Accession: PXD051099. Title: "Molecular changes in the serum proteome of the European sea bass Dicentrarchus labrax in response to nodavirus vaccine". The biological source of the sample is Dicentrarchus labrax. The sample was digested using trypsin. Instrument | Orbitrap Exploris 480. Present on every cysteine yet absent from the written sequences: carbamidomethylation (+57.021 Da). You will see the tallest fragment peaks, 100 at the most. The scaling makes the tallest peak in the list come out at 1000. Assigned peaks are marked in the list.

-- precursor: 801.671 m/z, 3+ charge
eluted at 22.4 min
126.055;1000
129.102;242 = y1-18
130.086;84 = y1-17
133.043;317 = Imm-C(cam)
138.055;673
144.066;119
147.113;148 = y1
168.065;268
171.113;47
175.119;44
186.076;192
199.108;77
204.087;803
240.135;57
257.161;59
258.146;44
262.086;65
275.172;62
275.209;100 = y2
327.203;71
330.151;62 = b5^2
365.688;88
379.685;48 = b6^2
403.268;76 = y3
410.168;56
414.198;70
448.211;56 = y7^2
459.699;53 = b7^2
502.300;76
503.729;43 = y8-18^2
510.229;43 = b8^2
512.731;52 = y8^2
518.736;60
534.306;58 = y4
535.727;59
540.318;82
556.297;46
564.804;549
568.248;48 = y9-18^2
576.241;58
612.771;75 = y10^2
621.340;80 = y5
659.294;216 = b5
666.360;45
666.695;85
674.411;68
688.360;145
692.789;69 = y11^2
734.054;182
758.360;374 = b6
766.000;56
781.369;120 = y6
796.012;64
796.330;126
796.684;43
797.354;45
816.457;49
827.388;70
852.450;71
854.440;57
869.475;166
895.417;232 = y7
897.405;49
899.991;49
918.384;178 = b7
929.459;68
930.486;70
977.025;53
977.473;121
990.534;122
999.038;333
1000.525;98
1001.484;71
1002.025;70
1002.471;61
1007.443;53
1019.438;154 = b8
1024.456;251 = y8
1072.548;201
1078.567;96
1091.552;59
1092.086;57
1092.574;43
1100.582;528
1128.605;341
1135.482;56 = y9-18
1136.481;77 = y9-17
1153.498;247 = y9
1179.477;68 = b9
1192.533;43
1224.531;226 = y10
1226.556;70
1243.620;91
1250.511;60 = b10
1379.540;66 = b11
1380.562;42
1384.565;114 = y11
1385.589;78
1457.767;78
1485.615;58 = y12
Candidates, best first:
1) LCRNDVCTCAEENCSMQKK [0.99]
Molecular formula: C91H155N31O35S5 | Source protein: Complement component c3-1 (C3, F8R8R0) | Species: Dicentrarchus labrax | Observed mass: 2401.991 Da